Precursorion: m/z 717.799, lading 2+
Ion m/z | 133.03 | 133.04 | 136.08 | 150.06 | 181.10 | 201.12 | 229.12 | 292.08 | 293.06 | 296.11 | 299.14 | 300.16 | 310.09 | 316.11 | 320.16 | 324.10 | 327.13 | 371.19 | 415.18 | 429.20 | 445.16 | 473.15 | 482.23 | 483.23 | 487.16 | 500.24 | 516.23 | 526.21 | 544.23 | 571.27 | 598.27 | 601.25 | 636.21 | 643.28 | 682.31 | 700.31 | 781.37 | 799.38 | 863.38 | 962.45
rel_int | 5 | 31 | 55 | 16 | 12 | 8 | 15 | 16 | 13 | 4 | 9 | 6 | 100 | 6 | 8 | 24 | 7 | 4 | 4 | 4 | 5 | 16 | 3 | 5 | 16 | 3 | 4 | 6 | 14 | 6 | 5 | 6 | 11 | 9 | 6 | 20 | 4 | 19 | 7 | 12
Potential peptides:
- VEAEDVGVYYC[Carbamidomethyl]M - 0.99
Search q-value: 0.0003
Specificity: one end was not made by the enzyme
Peak identities:
imm C(cam) 133.04
imm Y 136.08
y1 150.06
a2 201.12
b2 229.12
y2-H2O 292.08
internal-YC[Carbamidomethyl]-CO 296.11
internal-YY-CO 299.14
b3 300.16
y2 310.09
internal-AED 316.11
internal-GVY 320.16
internal-YC[Carbamidomethyl] 324.10
internal-YY 327.13
internal-DVGV 371.19
internal-AEDV 415.18
b4 429.20
internal-EAED 445.16
y3 473.15
internal-YYC[Carbamidomethyl] 487.16
a5 516.23
b5-H2O 526.21
b5 544.23
y4 636.21
b7-H2O 682.31
b7 700.31
b8-H2O 781.37
b8 799.38
b9 962.45

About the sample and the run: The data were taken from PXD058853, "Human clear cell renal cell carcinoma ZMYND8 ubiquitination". The biological material was derived from Homo sapiens. Conditions of this sample: strain: HEK293T; material: cell lysate immunoprecipitate; genotype: overexpression of tagged ZMYND8, ubiquitin and SPOP. Proteolysis: trypsin. Source instrument: LTQ Orbitrap Elite. The peak lists were processed by MaxQuant, which moves fragments of known charge to their 1+ m/z.